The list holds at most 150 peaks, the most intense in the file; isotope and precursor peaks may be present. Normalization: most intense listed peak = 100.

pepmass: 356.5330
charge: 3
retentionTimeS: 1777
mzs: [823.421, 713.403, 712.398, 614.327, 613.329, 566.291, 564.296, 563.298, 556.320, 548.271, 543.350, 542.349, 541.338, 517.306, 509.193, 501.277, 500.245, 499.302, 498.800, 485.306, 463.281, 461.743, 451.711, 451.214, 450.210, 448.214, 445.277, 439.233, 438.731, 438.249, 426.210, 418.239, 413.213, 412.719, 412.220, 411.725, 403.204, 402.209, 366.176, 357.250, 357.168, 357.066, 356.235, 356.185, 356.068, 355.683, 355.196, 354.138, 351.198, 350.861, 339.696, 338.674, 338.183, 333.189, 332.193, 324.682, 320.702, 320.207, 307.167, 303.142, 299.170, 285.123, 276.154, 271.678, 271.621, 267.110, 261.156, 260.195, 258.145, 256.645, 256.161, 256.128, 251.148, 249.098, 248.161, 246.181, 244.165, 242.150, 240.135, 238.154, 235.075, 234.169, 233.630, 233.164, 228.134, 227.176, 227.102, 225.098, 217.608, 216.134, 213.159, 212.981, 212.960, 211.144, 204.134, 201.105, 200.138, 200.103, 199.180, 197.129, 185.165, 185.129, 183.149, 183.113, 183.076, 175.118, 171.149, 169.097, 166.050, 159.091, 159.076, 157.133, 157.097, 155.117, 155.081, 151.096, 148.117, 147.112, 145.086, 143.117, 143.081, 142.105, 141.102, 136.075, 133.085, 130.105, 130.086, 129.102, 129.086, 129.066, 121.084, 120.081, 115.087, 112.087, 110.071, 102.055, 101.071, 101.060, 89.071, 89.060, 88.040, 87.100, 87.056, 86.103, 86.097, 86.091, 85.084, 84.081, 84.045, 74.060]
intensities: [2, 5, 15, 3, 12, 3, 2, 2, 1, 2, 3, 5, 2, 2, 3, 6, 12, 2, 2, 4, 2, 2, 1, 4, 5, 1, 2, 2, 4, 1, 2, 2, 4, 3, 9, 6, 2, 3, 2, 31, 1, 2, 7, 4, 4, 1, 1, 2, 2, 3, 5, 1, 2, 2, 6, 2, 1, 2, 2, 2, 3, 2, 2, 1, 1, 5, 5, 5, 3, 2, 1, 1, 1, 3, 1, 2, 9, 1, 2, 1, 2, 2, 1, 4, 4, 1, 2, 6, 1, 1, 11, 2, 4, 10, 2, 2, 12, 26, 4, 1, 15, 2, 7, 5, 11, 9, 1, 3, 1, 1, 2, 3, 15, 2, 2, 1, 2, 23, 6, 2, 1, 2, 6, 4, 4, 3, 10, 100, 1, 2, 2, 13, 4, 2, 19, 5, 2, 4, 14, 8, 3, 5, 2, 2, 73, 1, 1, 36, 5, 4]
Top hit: GVAQVISHEK (high)
Modifications: none
Mass error: +0.1 ppm
Neutral mass: 1066.577 Da
Labelled peaks:
m/z 129.102: a2
m/z 86.097: immonium L/I
m/z 84.081: immonium K-NH3
m/z 200.103: internal AQ
m/z 147.112: y1
m/z 110.071: immonium H
m/z 157.097: b2
m/z 712.398: y6
m/z 185.165: internal VI-CO
m/z 613.329: y5
m/z 500.245: y4
m/z 200.138: a3
m/z 213.159: internal VI
m/z 130.086: y1-NH3
m/z 412.220: y7-NH3(2+)
m/z 225.098: internal SH
m/z 411.725: y7-H2O(2+)
m/z 713.403: y6 13C
m/z 84.045: immonium E-H2O
m/z 102.055: immonium E
m/z 267.110: internal HE
m/z 87.100: immonium L/I 13C
m/z 413.213: y3
m/z 228.134: b3
m/z 74.060: y1(2+)
m/z 249.098: internal HE-H2O
m/z 130.105: a2 13C
m/z 614.327: y5 13C
m/z 299.170: internal VAQ
m/z 412.719: y7-NH3(2+) 13C
m/z 258.145: y2-H2O
m/z 276.154: y2
m/z 823.421: y7-NH3
m/z 338.183: b4-H2O
m/z 101.071: immonium Q
m/z 307.167: y5(2+)
m/z 354.138: internal SHE
m/z 201.105: internal AQ 13C
m/z 148.117: y1 13C
m/z 85.084: immonium K-NH3 13C

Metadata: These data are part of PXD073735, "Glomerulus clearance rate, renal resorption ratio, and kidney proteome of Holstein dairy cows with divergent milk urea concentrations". The sample derives from Bos taurus. The sample: strain: German Holstein; material: kidney cortex and medulla; medium: total mixed ration, 15% crude protein. Proteins were proteolysed with trypsin. The instrument in this experiment was Q Exactive HF.